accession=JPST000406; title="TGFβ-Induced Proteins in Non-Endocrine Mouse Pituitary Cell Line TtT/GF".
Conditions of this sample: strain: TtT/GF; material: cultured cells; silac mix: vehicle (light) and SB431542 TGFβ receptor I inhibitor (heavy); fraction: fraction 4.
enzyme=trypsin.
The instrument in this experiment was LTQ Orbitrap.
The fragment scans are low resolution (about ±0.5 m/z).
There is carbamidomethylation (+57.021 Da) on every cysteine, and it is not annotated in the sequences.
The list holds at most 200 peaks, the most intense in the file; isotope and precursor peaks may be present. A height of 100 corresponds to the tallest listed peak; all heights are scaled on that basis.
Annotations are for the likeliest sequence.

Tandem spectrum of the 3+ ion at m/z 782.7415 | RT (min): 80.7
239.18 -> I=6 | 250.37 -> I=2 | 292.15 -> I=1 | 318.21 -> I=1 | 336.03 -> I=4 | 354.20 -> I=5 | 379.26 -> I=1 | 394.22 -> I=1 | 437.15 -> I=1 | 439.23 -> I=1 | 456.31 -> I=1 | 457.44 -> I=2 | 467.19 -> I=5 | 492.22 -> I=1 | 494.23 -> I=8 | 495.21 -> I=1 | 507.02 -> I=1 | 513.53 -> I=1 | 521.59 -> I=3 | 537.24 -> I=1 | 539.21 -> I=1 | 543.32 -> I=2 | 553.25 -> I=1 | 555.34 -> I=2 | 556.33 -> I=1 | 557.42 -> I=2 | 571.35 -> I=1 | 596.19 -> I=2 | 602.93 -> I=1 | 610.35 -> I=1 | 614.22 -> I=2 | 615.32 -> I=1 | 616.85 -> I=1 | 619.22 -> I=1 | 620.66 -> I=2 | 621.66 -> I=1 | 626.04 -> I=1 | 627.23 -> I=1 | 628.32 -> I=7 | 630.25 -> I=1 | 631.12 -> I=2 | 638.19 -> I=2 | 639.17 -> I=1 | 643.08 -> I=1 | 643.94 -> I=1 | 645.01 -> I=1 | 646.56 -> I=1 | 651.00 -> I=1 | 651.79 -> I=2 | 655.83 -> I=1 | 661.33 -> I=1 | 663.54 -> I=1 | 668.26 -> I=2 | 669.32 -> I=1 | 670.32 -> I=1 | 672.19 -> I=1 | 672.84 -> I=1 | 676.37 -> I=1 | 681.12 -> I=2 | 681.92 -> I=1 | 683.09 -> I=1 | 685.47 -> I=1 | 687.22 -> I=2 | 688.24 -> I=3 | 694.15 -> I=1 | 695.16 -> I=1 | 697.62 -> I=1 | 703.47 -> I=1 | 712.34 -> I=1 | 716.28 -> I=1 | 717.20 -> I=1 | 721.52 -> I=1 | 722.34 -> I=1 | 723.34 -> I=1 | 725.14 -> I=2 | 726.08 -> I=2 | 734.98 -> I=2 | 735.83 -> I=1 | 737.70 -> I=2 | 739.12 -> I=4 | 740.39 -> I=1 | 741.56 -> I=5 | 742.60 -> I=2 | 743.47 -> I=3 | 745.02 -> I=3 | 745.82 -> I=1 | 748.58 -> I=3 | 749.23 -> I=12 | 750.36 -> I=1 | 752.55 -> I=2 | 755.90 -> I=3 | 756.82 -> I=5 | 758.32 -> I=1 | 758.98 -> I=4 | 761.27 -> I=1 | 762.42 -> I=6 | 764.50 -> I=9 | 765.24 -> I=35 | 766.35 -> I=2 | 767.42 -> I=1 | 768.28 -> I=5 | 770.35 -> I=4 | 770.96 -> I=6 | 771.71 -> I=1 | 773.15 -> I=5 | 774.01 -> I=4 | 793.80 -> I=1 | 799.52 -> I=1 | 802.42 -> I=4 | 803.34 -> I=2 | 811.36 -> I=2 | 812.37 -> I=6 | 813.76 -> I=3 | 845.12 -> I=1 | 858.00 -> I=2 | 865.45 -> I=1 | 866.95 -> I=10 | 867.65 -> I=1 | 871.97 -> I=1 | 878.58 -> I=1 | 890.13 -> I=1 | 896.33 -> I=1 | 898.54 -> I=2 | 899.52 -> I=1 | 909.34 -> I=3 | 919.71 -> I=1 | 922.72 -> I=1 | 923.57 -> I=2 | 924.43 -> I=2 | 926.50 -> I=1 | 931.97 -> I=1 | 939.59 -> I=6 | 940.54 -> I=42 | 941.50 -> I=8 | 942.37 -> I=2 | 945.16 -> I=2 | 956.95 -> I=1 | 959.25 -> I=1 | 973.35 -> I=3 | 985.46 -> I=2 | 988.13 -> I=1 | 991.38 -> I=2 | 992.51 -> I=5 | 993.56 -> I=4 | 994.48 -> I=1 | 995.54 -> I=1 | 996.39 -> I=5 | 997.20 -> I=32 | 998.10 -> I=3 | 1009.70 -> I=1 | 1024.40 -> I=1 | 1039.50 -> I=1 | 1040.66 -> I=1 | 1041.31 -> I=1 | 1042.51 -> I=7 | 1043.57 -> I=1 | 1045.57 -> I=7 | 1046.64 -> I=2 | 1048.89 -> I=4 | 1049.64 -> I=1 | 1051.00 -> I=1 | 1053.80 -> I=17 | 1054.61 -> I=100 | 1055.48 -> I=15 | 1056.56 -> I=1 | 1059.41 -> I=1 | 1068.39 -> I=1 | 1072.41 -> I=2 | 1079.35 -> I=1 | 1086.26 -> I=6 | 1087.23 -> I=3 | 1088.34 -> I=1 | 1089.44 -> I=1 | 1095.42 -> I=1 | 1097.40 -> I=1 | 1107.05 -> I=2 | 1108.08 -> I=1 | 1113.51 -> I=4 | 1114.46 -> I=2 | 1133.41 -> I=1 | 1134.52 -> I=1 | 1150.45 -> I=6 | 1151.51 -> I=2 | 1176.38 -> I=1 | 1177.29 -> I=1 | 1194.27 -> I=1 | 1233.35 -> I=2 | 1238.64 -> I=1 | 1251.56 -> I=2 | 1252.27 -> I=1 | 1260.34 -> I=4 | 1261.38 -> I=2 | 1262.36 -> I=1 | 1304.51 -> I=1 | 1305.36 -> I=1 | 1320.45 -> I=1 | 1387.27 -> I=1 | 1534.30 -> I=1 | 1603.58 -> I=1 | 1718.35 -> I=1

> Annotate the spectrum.
b2+ = 239.18; b3-H2O+ = 336.03; b3+ = 354.20; b4+ = 467.19; y4+ = 494.23; y4+ isotope = 495.21; b5+ = 614.22; b5+ isotope = 615.32; y5+ = 628.32; b6-H2O+ = 725.14; y6+ = 741.56; y6+ isotope = 742.60; y13++ = 745.02; y19+++ = 749.23; y14++ = 802.42; y7+ = 812.37; y15++ = 866.95; y8-NH3+ = 924.43; y16++ = 940.54; b8+ = 973.35; y17++ = 997.20; y9+ = 1042.51; y9+ isotope = 1043.57; b18++ = 1048.89; y18++ = 1054.61; b9+ = 1086.26; b9+ isotope = 1087.23; y10+ = 1113.51; y10+ isotope = 1114.46

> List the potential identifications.
THDIFEDDIFATEAIK[+6.0201]PFPK[+6.0201] (very strong, 99%)

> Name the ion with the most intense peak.
You are looking at y18++ at m/z 1054.61, which corresponds to the last 18 residues (DIFEDDIFATEAIKPFPK), charge 2+.

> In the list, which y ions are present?
y4, y5, y6, y7, y9, y10, y13, y14, y15, y16, y17, y18 and y19.